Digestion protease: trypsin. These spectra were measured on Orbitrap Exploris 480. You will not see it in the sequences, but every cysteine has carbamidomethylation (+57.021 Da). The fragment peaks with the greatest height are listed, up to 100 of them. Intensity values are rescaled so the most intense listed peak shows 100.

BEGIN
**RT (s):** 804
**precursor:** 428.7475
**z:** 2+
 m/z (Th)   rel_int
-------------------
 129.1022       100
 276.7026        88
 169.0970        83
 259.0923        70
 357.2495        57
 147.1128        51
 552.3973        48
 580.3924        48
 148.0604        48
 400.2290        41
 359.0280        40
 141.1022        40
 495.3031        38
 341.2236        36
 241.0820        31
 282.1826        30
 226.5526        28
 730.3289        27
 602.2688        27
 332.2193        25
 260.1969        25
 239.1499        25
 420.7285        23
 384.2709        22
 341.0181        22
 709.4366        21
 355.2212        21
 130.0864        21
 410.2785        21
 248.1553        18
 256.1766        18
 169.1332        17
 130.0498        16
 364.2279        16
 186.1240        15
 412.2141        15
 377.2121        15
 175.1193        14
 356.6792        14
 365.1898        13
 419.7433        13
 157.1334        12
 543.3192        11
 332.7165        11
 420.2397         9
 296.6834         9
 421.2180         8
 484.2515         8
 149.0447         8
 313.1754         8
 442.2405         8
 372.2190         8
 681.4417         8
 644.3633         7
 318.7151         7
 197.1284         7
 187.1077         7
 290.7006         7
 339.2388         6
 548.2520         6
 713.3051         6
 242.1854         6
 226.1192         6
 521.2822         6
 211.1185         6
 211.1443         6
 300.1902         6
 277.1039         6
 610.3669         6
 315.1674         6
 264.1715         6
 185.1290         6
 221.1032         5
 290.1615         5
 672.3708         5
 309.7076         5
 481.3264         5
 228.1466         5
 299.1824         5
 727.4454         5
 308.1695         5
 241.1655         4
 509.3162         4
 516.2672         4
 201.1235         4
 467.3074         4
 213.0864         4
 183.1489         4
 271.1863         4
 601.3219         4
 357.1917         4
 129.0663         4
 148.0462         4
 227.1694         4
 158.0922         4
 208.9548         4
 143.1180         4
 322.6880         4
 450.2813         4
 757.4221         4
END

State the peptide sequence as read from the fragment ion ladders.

The precursor has m/z 428.7475 and charge 2+, which gives a neutral mass of 855.480 Da.

Starting from water plus a proton (19.018), the y series reads from the C-terminus:
y1 148.0604: +129.0426 = E
y2 277.1039: +129.0435 = E
y(n) 601.3219: +324.2180 = residues left unassigned
y(n) 757.4221: +156.1002 = R
Delta mass, final y ion to intact peptide (MH+): 99.07 = V

b series, read from the N-terminus, beginning at a proton (1.007):
b2 256.1766: +255.1693 = possibly R + V (order not shown)
b3 384.2709: +128.0943 = K
b4 481.3264: +97.0555 = P
b5 580.3924: +99.0660 = V
b6 709.4366: +129.0442 = E
Delta (MH+ - H2O - last b): 129.04 = E

The peptide matched here is VRKPVEE; its mass is calculated as 855.481 Da.

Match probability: 99%
Interpreted peaks: 130.0498 y1-18, 148.0604 y1, 239.1499 b2-17, 241.1655 b4^2, 256.1766 b2, 259.0923 y2-18, 277.1039 y2, 290.7006 b5^2, 355.2212 b6^2, 384.2709 b3, 419.7433 p-18^2, 420.2397 p-17^2, 481.3264 b4, 552.3973 a5, 580.3924 b5, 601.3219 y5, 681.4417 a6, 709.4366 b6, 757.4221 y6